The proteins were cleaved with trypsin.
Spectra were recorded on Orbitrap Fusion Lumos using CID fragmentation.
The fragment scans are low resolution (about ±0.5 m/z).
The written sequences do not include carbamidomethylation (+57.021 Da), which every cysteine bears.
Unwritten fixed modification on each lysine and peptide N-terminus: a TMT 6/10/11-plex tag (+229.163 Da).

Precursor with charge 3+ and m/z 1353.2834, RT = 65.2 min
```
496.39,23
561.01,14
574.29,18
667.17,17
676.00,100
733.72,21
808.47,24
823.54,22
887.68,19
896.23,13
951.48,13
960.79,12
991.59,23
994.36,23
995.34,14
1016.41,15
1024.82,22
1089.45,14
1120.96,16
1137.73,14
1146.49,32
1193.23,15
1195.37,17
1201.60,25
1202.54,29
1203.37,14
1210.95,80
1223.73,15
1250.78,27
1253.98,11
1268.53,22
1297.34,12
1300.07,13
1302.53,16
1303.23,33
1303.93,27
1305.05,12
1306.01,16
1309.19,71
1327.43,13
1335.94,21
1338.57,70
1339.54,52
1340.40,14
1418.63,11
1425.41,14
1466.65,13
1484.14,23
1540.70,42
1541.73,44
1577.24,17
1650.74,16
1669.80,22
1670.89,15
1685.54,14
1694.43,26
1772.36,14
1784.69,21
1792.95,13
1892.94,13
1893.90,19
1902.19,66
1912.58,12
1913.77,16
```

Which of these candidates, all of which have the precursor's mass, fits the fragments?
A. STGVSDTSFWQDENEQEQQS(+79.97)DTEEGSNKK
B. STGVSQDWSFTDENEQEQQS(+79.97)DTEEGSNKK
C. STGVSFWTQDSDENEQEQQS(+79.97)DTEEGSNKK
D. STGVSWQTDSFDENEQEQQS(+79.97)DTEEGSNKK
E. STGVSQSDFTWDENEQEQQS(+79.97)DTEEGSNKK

STGVSFWTQDSDENEQEQQS(+79.97)DTEEGSNKK, listed as C.

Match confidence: highly likely, 85%
Close rivals: STGVSFWTQDSDENEQEQQSDT(+79.97)EEGSNKK (less likely, 15%)
Fragment annotation (first sequence): y5 = 991.59, y5(2+) = 496.39, y6(2+) = 561.01, y8(2+) = 676.00, b4 = 574.29, b6 = 808.47, b7 = 994.36, b9 = 1223.73, b10 = 1338.57, b12 = 1540.70, b13 = 1669.80, b20(2+) = 1297.34, y12-H3PO4(2+) = 896.23, y16-H3PO4(2+) = 1146.49, y17-H3PO4(2+) = 1210.95, y17-H2O(2+) = 1250.78, b21-H3PO4(2+) = 1306.01, y2 or y9(2+) = 733.72, y16(2+) or y26(3+) = 1195.37, b7 iso1 = 995.34, b10 iso1 = 1339.54, b12 iso1 = 1541.73, b13 iso1 = 1670.89